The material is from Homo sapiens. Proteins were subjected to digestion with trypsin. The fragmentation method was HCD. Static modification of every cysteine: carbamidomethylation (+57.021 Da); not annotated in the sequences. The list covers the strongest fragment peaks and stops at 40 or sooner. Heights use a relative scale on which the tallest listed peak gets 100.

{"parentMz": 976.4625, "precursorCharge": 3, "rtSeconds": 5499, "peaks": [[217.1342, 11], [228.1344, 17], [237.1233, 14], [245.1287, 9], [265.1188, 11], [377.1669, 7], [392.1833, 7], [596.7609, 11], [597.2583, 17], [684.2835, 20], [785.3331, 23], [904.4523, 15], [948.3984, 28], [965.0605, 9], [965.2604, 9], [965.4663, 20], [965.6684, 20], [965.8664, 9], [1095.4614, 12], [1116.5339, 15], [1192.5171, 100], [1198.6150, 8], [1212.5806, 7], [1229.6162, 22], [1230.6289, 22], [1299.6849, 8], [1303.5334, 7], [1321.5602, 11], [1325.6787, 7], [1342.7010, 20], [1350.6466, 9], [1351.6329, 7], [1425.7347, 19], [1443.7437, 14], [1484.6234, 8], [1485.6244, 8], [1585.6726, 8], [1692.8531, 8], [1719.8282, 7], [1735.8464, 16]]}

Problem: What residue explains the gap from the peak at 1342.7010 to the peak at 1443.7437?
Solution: A difference of 101.0427 is observed; it matches threonine (T), residue mass 101.0477.

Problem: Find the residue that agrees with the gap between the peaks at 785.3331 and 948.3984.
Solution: The gap amounts to 163.0653; the matching residue is tyrosine (Y) at residue mass 163.0633.

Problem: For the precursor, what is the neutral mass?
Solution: 2926.366 Da. Working: subtract the proton mass 1.00728 from the m/z, then multiply by 3.

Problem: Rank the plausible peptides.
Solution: [Carbamyl]-AIYDIERPDLITYEPFYTSGYDDK (prob. 0.99)

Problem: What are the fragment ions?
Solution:
internal PF-28 217.1342
b2 228.1344
internal TY-28 237.1233
internal PF 245.1287
internal TY 265.1188
y3 377.1669
internal IYD 392.1833
y10^2 596.7609
y6 684.2835
y7 785.3331
b7 904.4523
y8 948.3984
y9 1095.4614
b9 1116.5339
y10 1192.5171
b10-17 1212.5806
b10 1229.6162
b10 13C 1230.6289
y11 1321.5602
b11-17 1325.6787
b11 1342.7010
b12-18 1425.7347
b12 1443.7437
y12 1484.6234
y12 13C 1485.6244
y13 1585.6726
b14 1735.8464

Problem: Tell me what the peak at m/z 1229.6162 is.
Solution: Peak at m/z 1229.6162, assigned b10: the first 10 residues (AIYDIERPDL), charge 1+.

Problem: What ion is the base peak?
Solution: Identity of m/z 1192.5171: y10 - the last 10 residues (PFYTSGYDDK), charge 1+.